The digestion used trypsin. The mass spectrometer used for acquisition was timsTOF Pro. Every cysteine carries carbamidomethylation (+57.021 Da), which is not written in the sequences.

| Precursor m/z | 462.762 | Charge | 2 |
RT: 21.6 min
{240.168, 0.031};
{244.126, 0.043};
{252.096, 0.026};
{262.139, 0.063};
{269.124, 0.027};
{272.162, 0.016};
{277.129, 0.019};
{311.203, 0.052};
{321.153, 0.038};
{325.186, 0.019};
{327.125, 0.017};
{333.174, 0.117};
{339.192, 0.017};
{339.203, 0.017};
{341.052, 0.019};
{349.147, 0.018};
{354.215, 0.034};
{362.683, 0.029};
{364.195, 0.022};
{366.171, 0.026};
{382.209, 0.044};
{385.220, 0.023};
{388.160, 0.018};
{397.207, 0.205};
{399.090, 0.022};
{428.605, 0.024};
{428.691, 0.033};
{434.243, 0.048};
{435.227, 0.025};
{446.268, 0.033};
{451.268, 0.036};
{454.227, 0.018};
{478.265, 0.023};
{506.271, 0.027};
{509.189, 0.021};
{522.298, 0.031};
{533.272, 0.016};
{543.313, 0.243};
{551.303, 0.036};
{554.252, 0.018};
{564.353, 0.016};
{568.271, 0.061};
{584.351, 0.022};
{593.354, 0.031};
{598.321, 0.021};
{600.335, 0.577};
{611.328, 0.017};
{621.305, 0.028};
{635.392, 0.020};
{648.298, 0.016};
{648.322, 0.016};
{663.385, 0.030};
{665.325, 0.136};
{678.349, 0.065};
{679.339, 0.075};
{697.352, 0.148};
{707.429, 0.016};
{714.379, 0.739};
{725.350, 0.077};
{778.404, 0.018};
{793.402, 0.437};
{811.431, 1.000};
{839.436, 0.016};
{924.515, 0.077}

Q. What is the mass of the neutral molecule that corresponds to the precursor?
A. Using (m/z − 1.00728) × 2, the mass is 923.509 Da.

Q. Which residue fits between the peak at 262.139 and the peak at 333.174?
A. Taking the difference yields 71.035, in agreement with alanine (A), residue mass 71.037.

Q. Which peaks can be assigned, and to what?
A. y2-H2O (244.13), y2 (262.14), internal-PNG (269.12), y5²⁺ (272.16), b3 (325.19), y3 (333.17), internal-GPIA (339.20), a4 (354.22), b4-H2O (364.20), b4 (382.21), internal-PIAD (397.21), y4 (446.27), y5 (543.31), y6 (600.34), a7 (635.39), b7 (663.39), y7-NH3 (697.35), y7 (714.38), b8 (778.40), y8 (811.43), prec (924.52)

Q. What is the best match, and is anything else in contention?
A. {"IPNGPIADK": "99%"}

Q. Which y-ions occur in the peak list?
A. y2, y3, y4, y5, y6, y7 and y8.

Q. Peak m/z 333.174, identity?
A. The ion observed at m/z 333.174 is y3. It represents the last 3 residues (ADK), charge 1+.

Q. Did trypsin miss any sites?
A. Zero.